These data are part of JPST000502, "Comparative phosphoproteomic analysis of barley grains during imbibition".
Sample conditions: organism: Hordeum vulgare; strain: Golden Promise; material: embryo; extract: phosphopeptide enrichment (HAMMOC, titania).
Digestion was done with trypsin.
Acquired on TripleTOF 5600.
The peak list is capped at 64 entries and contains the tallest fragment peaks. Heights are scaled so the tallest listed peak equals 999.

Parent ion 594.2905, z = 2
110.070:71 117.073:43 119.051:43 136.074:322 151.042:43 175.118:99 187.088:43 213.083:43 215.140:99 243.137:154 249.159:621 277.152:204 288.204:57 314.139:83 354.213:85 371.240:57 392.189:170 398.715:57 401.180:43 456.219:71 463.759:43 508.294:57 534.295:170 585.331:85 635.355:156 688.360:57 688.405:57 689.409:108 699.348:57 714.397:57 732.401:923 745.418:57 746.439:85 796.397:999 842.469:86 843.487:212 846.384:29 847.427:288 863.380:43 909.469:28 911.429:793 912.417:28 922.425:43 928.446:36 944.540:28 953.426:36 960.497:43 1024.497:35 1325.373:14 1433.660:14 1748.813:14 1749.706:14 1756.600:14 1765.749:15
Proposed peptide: YIDPTYM(ox)IR
Match probability: 99%
Chemical formula: C54H82N12O16S; Monoisotopic mass: 1186.5692 Da; Error: -2.4 ppm; Matched intensity: 66%; Bonds covered: 6 of 8; Neutral mass: 1186.566 Da; Order not fixed by the main ion series: T5-M7
Fragment matches: 175.118 y1; 288.204 y2; 699.348 y5; 796.397 y6; 911.429 y7; 456.219 y7²⁺; 1024.497 y8; 277.152 b2; 392.189 b3; 371.240 y3-CH4SO; 732.401 y6-CH4SO; 847.427 y7-CH4SO; 249.159 a2; 136.074 immonium Y